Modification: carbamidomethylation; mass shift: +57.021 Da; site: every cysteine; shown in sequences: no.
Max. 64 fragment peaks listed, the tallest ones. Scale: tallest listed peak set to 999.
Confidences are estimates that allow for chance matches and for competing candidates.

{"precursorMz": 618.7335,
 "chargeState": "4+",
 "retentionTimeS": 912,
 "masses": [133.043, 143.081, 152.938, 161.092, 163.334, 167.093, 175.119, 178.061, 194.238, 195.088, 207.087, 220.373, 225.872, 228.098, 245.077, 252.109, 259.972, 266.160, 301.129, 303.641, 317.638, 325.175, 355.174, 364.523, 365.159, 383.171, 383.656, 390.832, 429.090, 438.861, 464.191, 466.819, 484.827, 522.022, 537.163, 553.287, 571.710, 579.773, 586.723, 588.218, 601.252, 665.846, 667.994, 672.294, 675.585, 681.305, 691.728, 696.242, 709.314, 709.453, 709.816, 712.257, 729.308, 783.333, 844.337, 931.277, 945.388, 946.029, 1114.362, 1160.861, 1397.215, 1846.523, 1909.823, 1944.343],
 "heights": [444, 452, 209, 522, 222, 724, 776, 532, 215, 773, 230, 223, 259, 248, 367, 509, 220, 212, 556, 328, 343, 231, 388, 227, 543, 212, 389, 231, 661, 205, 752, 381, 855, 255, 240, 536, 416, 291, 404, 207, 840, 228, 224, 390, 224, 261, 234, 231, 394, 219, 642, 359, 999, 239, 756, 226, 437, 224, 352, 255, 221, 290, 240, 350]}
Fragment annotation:
imm(C(cam))	133.043
a2	161.092
y1	175.119
b3-H2O	228.098
internal GHG	252.109
y4++	301.129
b7++	317.638
a4	355.174
y6++	365.159
b4	383.171
y3	464.191
y20++++	571.710
y10++	588.218
y4	601.252
y5	672.294
y6	729.308
y7	844.337
y8	945.388
ID: STGHGGHCTNCQDN[Deamidated]TDGAHCER 0.70 or STGHGGHCTN[Deamidated]CQDNTDGAHCER 0.10 or STGHGGHCTNCQ[Deamidated]DNTDGAHCER 0.10
The site of the modification is ambiguous.
Source protein: Laminin subunit gamma-1 (LAMC1, P11047); Location: 360-381; Protein's organism: Homo sapiens; Neutral mass: 2470.905 Da

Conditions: This one is from Homo sapiens. Experimental condition: clinical group: histologically normal; time: adult; material: heart; extract: basic reversed-phase peptide fractionation; method: basic reversed-phase fractionation, LTQ Orbitrap Elite; fraction: 21. Digestion was done with trypsin. Fragmented using HCD.